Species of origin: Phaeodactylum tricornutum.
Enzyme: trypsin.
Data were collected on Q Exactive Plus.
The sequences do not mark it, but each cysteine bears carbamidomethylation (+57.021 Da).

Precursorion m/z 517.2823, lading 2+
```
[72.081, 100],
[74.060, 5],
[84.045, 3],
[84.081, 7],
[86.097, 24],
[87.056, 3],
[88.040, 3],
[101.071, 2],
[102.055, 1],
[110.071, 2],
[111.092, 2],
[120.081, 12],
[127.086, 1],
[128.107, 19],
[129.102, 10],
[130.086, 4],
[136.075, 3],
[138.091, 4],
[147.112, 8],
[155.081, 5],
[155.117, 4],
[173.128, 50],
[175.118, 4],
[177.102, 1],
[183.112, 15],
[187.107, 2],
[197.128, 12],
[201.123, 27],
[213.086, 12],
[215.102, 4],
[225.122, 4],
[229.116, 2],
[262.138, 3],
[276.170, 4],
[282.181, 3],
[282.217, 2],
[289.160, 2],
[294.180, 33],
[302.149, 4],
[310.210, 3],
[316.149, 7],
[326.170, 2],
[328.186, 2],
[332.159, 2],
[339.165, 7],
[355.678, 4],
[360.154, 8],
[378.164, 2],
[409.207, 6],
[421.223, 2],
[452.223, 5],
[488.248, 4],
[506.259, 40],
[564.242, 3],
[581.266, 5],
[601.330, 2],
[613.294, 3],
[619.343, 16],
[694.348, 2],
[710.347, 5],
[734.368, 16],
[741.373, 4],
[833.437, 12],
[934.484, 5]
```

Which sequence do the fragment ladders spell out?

Neutral mass 1032.550 Da (precursor m/z 517.2823, 2+).

y ladder, read from the C-terminal end, beginning with water plus a proton (19.018):
y1 147.112: +128.094 = K
y2 294.180: +147.068 = F
y3 409.207: +115.027 = D
y4 506.259: +97.052 = P
y5 619.343: +113.084 = L/I
y6 734.368: +115.025 = D
y7 833.437: +99.069 = V
y8 934.484: +101.047 = T
Difference between MH+ and the last y ion: 99.07 = V

Match = VTVDLPDFK, mass (calc.) = 1032.549 Da. The masses do not tell L from I, so that choice is not read from the ladders.

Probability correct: 99%
Annotation:
m/z 72.081: immonium V
m/z 173.128: a2
m/z 506.259: y4
m/z 294.180: y2
m/z 201.123: b2
m/z 86.097: immonium L/I
m/z 734.368: y6
m/z 619.343: y5
m/z 183.112: b2-18
m/z 213.086: internal PD
m/z 120.081: immonium F
m/z 833.437: y7
m/z 129.102: y1-18
m/z 147.112: y1
m/z 360.154: internal PDF
m/z 316.149: internal TVD
m/z 84.081: immonium K-17
m/z 409.207: y3
m/z 934.484: y8
m/z 74.060: immonium T
m/z 488.248: y4-18
m/z 130.086: y1-17
m/z 215.102: internal VD
m/z 276.170: y2-18
m/z 282.181: b3-18
m/z 88.040: immonium D
m/z 328.186: internal VDL
m/z 187.107: internal VD-28
m/z 326.170: internal DLP
m/z 229.116: internal DL
m/z 601.330: y5-18